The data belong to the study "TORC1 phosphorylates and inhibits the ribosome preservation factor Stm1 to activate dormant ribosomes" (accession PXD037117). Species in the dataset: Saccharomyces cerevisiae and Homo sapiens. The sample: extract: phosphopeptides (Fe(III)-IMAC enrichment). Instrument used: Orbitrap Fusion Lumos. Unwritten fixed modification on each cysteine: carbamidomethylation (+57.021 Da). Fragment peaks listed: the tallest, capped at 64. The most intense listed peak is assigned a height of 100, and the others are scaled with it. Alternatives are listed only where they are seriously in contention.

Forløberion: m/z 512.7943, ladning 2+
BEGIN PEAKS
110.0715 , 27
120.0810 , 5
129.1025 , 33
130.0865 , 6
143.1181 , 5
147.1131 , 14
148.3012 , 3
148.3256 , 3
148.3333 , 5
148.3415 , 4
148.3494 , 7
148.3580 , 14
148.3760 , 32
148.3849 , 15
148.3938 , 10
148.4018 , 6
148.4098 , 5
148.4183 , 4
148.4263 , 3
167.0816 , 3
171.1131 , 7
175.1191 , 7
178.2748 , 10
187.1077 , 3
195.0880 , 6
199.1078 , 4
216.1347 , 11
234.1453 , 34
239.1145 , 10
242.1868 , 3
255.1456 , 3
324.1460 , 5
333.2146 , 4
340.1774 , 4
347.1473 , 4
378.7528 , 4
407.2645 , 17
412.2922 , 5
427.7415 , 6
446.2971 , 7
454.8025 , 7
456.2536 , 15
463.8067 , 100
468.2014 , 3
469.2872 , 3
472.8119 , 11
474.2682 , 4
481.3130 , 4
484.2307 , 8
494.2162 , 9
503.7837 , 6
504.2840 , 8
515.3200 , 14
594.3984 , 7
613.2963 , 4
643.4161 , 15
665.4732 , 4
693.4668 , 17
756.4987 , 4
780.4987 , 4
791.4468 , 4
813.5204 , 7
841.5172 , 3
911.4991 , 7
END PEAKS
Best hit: LGIKS(ph)LVSK
Confidence in the match: near certain, 99%
PTMs: phosphorylation on S5; Chemical formula: C43H82N11O15P; Calculated monoisotopic mass: 1023.5729 Da; Share of listed intensity explained: 59%; Precursor neutral mass: 1023.574 Da; Order taken from the database: I3-K4
Annotated peaks:
m/z 463.8067: precursor-H3PO4++
m/z 234.1453: y2
m/z 129.1025: y1-H2O
m/z 693.4668: b7-H3PO4
m/z 407.2645: y8-H3PO4++
m/z 643.4161: y6-H3PO4
m/z 456.2536: y8++
m/z 515.3200: y5-H3PO4
m/z 147.1131: y1
m/z 216.1347: y2-H2O
m/z 504.2840: precursor-NH3++
m/z 813.5204: y8-H3PO4
m/z 594.3984: b6-H3PO4
m/z 171.1131: b2
m/z 446.2971: y4
m/z 911.4991: y8
m/z 427.7415: y7++
m/z 130.0865: y1-NH3
m/z 143.1181: a2
m/z 412.2922: b4
m/z 756.4987: y7-H3PO4
m/z 481.3130: b5-H3PO4
m/z 613.2963: y5
m/z 780.4987: b8-H3PO4
m/z 333.2146: y3
m/z 378.7528: y7-H3PO4++
m/z 791.4468: b7
m/z 187.1077: internal VS
m/z 242.1868: internal IK